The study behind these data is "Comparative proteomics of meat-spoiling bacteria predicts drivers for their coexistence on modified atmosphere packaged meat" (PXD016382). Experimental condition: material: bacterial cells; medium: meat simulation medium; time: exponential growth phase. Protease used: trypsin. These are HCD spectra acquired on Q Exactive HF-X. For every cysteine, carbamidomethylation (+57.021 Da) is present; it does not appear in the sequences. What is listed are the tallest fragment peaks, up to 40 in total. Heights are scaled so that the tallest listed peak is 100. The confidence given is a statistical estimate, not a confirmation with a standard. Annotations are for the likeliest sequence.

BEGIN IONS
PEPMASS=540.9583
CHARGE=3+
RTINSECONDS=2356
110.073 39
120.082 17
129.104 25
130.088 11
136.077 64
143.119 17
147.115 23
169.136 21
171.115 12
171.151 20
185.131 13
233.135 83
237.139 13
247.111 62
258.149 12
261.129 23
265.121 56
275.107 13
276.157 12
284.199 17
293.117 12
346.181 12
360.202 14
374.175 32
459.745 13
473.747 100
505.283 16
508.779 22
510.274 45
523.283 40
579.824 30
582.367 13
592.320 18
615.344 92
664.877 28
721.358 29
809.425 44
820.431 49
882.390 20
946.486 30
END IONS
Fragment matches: 147.115 y1 | 276.157 y2 | 510.274 y4 | 809.425 y7 | 946.486 y8 | 473.747 y8(2+) | 523.283 y9(2+) | 579.824 y10(2+) | 615.344 y11(2+) | 664.877 y12(2+) | 293.117 b2 | 129.104 y1-H2O | 130.088 y1-NH3 | 258.149 y2-H2O | 275.107 b2-H2O | 374.175 b3-H2O | 265.121 a2 | 143.119 int(VA-CO) | 171.115 int(VA) | 185.131 int(AL) | 237.139 int(VH) | 284.199 int(VAL) | 110.073 immonium H | 136.077 immonium Y
ID: EYVALVHGEIPHEK
Certainty: very strong
Competing matches: n/a
Modified residues: none | Elemental formula: C74H113N19O22 | Theoretical neutral mass: 1619.8308 Da | Matched intensity: 64% | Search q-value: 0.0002
Probably mixed in: M(+15.99)IVESPNFK, charge 2, m/z 540.78; its peaks: 261.129 b2 | 360.202 b3 | 505.283 y4 | 592.320 y5 | 721.358 y6 | 820.431 y7